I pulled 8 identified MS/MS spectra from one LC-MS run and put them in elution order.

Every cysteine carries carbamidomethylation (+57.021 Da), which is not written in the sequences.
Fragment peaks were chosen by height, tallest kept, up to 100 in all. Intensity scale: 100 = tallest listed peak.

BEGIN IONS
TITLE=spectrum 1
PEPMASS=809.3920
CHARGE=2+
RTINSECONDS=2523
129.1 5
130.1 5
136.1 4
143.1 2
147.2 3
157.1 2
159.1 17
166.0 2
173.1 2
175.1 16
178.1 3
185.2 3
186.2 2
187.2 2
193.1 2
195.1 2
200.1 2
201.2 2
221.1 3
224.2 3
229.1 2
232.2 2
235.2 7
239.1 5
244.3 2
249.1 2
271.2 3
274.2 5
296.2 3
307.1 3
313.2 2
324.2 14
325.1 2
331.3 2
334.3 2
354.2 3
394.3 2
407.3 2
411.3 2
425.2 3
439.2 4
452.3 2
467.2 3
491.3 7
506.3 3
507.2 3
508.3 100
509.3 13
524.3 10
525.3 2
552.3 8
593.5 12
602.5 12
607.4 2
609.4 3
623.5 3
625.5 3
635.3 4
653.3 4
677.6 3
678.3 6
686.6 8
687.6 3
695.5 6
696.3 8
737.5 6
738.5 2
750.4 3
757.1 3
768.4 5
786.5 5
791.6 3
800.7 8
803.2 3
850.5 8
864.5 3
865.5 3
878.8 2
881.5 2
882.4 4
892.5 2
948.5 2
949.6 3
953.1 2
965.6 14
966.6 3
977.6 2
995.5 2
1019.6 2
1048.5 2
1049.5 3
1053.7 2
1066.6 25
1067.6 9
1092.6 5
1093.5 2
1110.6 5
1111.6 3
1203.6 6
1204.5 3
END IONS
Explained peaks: 175.1 = y1 +R, 274.2 = y2 +V, 411.3 = y3 +H, 508.3 = y4 +P, 623.5 = y5 +D, 737.5 = y6 +N, 850.5 = y7 +L, 965.6 = y8 +D, 1066.6 = y9 +T, 1203.6 = y10 +H, 602.5 = y10++, 229.1 = b2 +ID, 552.3 = b4 +WH, 653.3 = b5 +T, 768.4 = b6 +D, 881.5 = b7 +L, 995.5 = b8 +N, 1110.6 = b9 +D, 394.3 = y3-NH3, 491.3 = y4-NH3, 593.5 = y10-H2O++, 686.6 = y11-H2O++, 635.3 = b5-H2O, 750.4 = b6-H2O, 1092.6 = b9-H2O, 201.2 = a2, 524.3 = a4, 625.5 = a5, 159.1 = imm W, 509.3 = y4 isotope, 738.5 = y6 isotope, 966.6 = y8 isotope, 1067.6 = y9 isotope, 1111.6 = b9 isotope, 1204.5 = y10 isotope
Best match: IDWHTDLNDPHVR
How sure: firm
Modifications: none
Chemical formula: C71H104N22O22
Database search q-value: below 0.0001
Protein: Sulfurtransferase (MSMEG_1809, A0QTE3)

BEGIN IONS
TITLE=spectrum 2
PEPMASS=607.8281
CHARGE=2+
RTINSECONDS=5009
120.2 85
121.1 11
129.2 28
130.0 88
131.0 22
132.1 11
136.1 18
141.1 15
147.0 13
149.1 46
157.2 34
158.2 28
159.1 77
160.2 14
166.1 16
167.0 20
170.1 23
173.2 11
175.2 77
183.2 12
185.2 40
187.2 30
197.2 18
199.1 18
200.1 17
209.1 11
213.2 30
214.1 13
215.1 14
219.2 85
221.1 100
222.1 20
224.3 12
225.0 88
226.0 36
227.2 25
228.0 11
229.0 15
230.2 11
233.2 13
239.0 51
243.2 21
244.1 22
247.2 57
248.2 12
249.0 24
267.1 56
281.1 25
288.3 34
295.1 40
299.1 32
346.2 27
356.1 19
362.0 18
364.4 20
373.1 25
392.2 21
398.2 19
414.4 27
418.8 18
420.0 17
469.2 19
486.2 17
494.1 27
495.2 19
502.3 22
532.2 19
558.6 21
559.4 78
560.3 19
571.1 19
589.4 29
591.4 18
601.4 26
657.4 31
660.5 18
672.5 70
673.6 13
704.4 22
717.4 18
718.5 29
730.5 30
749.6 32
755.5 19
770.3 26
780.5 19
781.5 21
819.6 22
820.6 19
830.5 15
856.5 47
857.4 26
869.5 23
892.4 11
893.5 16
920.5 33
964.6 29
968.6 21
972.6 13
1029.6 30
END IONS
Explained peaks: 147.0 = y1 +K, 494.1 = y4 +DMT, 657.4 = y5 +Y, 770.3 = y6 +L, 869.5 = y7 +V, 968.6 = y8 +V, 247.2 = b2 +VF, 346.2 = b3 +V, 129.2 = y1-H2O, 219.2 = a2, 120.2 = imm F, 136.1 = imm Y
Best match: VFVVLYDMTK
How sure: firm
Modifications: none
Chemical formula: C58H91N11O15S
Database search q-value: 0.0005
Protein: Gamma-glutamylcyclotransferase (MSMEG_1734, A0QT68)

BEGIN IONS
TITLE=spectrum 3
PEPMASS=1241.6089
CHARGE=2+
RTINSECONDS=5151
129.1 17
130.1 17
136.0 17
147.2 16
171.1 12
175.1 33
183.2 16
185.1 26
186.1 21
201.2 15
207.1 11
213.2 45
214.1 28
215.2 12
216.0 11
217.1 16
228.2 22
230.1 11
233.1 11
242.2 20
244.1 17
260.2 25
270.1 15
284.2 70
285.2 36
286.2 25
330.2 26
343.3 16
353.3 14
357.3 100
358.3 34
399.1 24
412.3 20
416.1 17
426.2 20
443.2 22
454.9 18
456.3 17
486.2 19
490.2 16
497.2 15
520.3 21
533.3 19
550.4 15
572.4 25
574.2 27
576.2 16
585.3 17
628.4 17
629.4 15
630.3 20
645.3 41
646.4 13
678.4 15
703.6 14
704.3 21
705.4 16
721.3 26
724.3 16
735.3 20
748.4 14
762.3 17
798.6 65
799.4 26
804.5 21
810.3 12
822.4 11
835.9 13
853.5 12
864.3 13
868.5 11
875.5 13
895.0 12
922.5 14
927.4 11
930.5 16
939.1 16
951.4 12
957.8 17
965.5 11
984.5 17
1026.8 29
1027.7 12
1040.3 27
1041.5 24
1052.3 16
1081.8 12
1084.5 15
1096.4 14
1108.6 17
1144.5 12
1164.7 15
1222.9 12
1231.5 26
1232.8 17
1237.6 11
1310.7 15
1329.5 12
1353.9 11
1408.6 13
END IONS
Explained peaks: 147.2 = y1 +K, 260.2 = y2 +L, 357.3 = y3 +P, 456.3 = y4 +V, 798.6 = y8, 1084.5 = y11 +TGQ, 1231.5 = y12 +F, 721.3 = b6, 129.1 = y1-H2O, 965.5 = y10-H2O, 330.2 = b3-H2O, 704.3 = b6-NH3, 233.1 = a2, 358.3 = y3 isotope, 799.4 = y8 isotope
Best match: FLSQNMMAAEQFTGQPGSTVPLK
How sure: good
Modifications: none
Chemical formula: C109H172N28O34S2
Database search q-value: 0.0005
Protein: ATP synthase subunit beta (atpD, A0R200)

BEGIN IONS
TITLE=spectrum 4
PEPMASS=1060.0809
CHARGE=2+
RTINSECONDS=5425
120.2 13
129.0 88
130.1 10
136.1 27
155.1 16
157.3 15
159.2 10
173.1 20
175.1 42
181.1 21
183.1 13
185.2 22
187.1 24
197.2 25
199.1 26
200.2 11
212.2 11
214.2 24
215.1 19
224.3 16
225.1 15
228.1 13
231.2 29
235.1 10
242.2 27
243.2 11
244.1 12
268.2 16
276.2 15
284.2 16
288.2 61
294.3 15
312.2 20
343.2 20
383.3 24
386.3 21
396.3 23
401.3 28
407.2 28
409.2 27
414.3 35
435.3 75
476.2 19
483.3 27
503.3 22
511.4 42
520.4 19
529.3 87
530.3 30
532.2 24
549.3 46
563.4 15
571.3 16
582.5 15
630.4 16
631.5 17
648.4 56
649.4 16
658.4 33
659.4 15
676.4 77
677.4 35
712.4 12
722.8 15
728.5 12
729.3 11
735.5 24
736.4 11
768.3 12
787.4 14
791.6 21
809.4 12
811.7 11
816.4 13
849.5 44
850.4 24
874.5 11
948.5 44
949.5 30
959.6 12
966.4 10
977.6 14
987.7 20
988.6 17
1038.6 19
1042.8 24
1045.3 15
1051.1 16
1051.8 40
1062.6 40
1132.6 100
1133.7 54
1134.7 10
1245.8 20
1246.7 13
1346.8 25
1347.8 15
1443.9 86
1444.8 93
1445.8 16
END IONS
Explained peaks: 175.1 = y1 +R, 435.3 = y3 +PY, 549.3 = y4 +N, 648.4 = y5 +V, 735.5 = y6 +S, 849.5 = y7 +N, 948.5 = y8 +V, 1132.6 = y10 +AL, 1245.8 = y11 +I, 1346.8 = y12 +T, 1443.9 = y13 +P, 242.2 = b2 +KL, 343.2 = b3 +T, 414.3 = b4 +A, 529.3 = b5 +D, 676.4 = b6 +F, 874.5 = b8 +PT, 532.2 = y4-NH3, 630.4 = y5-H2O, 224.3 = b2-H2O, 396.3 = b4-H2O, 511.4 = b5-H2O, 658.4 = b6-H2O, 214.2 = a2, 386.3 = a4, 959.6 = a9, 1051.1 = parent-H2O++, 120.2 = imm F, 136.1 = imm Y, 530.3 = b5 isotope, 649.4 = y5 isotope, 677.4 = b6 isotope, 736.4 = y6 isotope, 850.4 = y7 isotope, 949.5 = y8 isotope, 1133.7 = y10 isotope, 1246.7 = y11 isotope, 1347.8 = y12 isotope, 1444.8 = y13 isotope
Best match: KLTADFPTIALVNSVNPYR
How sure: firm
Modifications: none
Chemical formula: C97H155N25O28
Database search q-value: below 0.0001
Protein: Threonine synthase (thrC, A0R220)

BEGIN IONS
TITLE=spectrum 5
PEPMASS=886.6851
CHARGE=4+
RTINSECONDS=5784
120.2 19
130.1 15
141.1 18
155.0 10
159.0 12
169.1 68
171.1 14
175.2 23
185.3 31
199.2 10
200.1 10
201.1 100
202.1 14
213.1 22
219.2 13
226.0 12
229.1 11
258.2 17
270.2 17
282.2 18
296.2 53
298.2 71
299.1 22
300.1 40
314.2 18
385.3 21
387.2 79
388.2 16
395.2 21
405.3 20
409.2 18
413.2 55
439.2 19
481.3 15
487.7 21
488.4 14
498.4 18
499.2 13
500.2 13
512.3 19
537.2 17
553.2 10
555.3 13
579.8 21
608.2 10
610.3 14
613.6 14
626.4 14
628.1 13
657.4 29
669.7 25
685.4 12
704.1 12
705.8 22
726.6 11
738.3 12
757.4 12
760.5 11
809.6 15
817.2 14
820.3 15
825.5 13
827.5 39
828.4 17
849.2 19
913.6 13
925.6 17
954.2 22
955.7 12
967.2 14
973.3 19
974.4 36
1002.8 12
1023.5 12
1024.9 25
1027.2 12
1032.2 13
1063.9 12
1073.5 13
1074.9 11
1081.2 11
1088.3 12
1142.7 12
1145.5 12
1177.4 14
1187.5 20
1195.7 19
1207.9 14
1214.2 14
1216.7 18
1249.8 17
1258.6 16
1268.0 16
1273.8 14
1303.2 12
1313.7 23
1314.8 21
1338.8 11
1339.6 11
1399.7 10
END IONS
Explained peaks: 219.2 = y2 +EA, 387.2 = y4 +PA, 1216.7 = y26++, 201.1 = b2 +IS, 314.2 = b3 +L, 413.2 = b4 +V, 825.5 = b8, 1399.7 = b14, 296.2 = b3-H2O, 395.2 = b4-H2O, 1023.5 = b10-H2O, 388.2 = y4 isotope
Best match: ISLVLVAEESAESAESAGDKGAEKAEGAAADVTPAEA
How sure: good
Modifications: none
Chemical formula: C148H243N39O61
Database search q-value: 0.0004
Protein: Polyribonucleotide nucleotidyltransferase (pnp, A0QVQ5)

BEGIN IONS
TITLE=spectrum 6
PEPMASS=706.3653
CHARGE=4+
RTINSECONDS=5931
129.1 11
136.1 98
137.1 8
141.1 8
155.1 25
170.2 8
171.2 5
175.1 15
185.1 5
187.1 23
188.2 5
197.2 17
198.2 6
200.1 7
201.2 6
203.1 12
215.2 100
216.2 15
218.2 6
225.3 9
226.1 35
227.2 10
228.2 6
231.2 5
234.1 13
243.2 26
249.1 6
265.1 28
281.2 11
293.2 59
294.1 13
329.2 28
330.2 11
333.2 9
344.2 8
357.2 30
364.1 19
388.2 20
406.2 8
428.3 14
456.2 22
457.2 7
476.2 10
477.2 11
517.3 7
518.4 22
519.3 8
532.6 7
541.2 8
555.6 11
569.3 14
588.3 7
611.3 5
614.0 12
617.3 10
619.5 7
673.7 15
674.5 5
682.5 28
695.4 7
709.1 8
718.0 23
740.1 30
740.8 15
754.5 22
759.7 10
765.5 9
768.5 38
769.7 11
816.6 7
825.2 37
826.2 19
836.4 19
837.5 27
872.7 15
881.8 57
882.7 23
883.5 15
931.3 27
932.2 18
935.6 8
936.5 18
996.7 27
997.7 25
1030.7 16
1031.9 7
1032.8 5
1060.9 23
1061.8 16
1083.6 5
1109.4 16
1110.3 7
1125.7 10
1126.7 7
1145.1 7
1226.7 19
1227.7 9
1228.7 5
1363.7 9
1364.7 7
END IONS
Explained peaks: 175.1 = y1 +R, 518.4 = y4 +TLE, 617.3 = y5 +V, 754.5 = y6 +H, 883.5 = y7 +E, 1125.7 = y9 +EL, 1226.7 = y10 +T, 614.0 = y10++, 1363.7 = y11 +H, 718.0 = y12++ +A, 768.5 = y13++ +T, 825.2 = y14++ +I, 881.8 = y15++ +L, 931.3 = y16++ +V, 1060.9 = y19++ +GAM, 1109.4 = y20++ +P, 740.1 = y20+++, 243.2 = b2 +EI, 406.2 = b3 +Y, 388.2 = b3-H2O, 517.3 = b4-H2O, 215.2 = a2, 682.5 = y11++ or y18-H2O+++, 996.7 = y8 or y17++, 136.1 = imm Y, 519.3 = y4 isotope, 1126.7 = y9 isotope, 1227.7 = y10 isotope, 1364.7 = y11 isotope
Best match: EIYEAPGAMVLITAHTELEHVTLER
How sure: firm
Modifications: none
Chemical formula: C125H200N32O40S
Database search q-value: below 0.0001
Protein: Argininosuccinate synthase (argG, A0QYS6)

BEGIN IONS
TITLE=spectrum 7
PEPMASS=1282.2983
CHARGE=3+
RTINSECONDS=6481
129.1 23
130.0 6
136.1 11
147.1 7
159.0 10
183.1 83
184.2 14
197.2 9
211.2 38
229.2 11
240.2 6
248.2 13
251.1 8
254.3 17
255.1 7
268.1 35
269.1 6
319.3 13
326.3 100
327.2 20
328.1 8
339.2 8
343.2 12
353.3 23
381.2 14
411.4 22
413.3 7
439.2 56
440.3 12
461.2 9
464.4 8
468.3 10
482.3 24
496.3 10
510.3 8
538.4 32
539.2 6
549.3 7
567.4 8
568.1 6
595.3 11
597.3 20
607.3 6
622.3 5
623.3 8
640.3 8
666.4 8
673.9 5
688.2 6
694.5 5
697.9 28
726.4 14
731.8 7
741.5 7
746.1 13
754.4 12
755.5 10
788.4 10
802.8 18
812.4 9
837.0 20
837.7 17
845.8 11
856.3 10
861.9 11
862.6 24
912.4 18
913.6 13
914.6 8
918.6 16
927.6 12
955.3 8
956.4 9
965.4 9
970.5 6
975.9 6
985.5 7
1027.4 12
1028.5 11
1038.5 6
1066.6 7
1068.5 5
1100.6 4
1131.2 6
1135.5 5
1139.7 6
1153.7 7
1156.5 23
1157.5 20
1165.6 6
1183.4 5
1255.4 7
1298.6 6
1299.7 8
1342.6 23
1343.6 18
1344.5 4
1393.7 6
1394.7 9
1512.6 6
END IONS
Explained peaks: 147.1 = y1 +K, 248.2 = y2 +T, 319.3 = y3 +A, 597.3 = y5 +DY, 726.4 = y6 +E, 912.4 = y7 +W, 1027.4 = y8 +D, 1156.5 = y9 +E, 1342.6 = y11 +SV, 1512.6 = y13 +GI, 918.6 = y16++ +LPI, 254.3 = b3 +GVP, 595.3 = b6 +IDL, 694.5 = b7 +V, 1038.5 = b10 +TDQ, 567.4 = a6, 666.4 = a7, 129.1 = a2 or y1-H2O, 482.3 = y4 or b5, 136.1 = imm Y, 159.0 = imm W, 913.6 = y7 isotope, 1157.5 = y9 isotope, 1343.6 = y11 isotope
Best match: GVPIDLVTDQTSAHDPLSYLPIGISVEDWEDYATK
How sure: firm
Modifications: none
Chemical formula: C173H262N40O59
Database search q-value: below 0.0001
Protein: Urocanate hydratase (hutU, A0QRN3)

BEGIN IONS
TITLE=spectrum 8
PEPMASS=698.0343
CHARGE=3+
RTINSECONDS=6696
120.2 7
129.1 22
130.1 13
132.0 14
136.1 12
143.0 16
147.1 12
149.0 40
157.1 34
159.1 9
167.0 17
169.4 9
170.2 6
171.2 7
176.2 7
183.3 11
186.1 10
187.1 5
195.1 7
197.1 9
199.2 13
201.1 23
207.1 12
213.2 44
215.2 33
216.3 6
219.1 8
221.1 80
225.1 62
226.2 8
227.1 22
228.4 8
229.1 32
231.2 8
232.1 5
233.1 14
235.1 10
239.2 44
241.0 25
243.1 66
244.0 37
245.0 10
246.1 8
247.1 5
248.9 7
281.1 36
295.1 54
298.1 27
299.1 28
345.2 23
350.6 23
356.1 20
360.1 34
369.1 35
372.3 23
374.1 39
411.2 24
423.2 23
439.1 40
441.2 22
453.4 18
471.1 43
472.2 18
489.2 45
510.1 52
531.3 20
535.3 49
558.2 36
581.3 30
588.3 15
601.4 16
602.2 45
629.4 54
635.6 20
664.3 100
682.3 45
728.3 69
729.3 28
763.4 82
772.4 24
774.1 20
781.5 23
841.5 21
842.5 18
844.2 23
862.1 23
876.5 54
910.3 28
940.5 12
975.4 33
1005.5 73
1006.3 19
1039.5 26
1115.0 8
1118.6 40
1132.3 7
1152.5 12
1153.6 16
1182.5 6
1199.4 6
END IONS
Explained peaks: 147.1 = y1 +K, 581.3 = y5, 682.3 = y6 +T, 781.5 = y7 +V, 910.3 = y8 +E, 1039.5 = y9 +E, 1152.5 = y10 +I, 213.2 = b2 +LV, 841.5 = b8, 471.1 = b9++ +V, 1182.5 = b11 +IE, 129.1 = y1-H2O, 195.1 = b2-H2O, 411.2 = a4, 439.1 = y3 or b4, 510.1 = y4 or b5, 940.5 = b9 or y17++, 136.1 = imm Y
Best match: LVPEALM[+15.9949]AVIEEVTAAYEK
How sure: firm
Modifications: oxidation on M7
Chemical formula: C94H154N20O31S
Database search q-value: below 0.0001
Protein: Tryptophan synthase beta chain (trpB, I7G1G4)

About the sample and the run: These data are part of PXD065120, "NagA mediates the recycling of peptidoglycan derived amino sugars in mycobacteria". Organism of origin: Mycolicibacterium smegmatis. Whole-cell proteomics of Mycobacterium smegmatis wild type and a nagA deletion mutant grown in 7H9 medium to mid-exponential phase. The study asks how loss of the GlcNAc-6-P deacetylase NagA changes cell wall related protein abundance. Recorded for this sample: material: whole cells; medium: Middlebrook 7H9; time: mid-exponential phase (OD600 0.8); genotype: wild type. Digestion: trypsin. Spectra from Orbitrap Fusion. Fragment masses are of low resolution, good to about 0.5 m/z.